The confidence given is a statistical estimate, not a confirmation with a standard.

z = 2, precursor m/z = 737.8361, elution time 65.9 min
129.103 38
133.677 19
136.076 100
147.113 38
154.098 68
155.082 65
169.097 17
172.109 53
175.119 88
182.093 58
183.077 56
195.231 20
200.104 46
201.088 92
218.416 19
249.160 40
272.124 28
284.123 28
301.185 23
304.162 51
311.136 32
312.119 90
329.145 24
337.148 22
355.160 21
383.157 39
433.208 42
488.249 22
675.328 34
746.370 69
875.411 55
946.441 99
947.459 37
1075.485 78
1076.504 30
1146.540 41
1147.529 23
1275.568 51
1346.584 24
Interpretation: QAEAEAEALEEER
Conf.: 99%
Backbone bonds with an ion: 11 of 12 | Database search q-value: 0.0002 | Organism: Aspergillus fumigatus | Stretches of unproven order: L9-E10
Peak annotations: 172.109 a2, 175.119 y1, 182.093 b2-H2O, 183.077 b2-NH3, 200.104 b2, 201.088 int. AE, 272.124 int. AEA, 304.162 y2, 311.136 b3-H2O, 312.119 b3-NH3, 329.145 b3, 383.157 b4-NH3, 433.208 y3, 675.328 y5, 746.370 y6, 875.411 y7, 946.441 y8, 1075.485 y9, 1146.540 y10, 1275.568 y11, 1346.584 y12

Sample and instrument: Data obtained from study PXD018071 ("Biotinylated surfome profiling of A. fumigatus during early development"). Derived from Aspergillus fumigatus CEA10. Experimental condition: strain: CEA10; extract: SDS buffer extract. enzyme=trypsin. MS used: Q Exactive HF.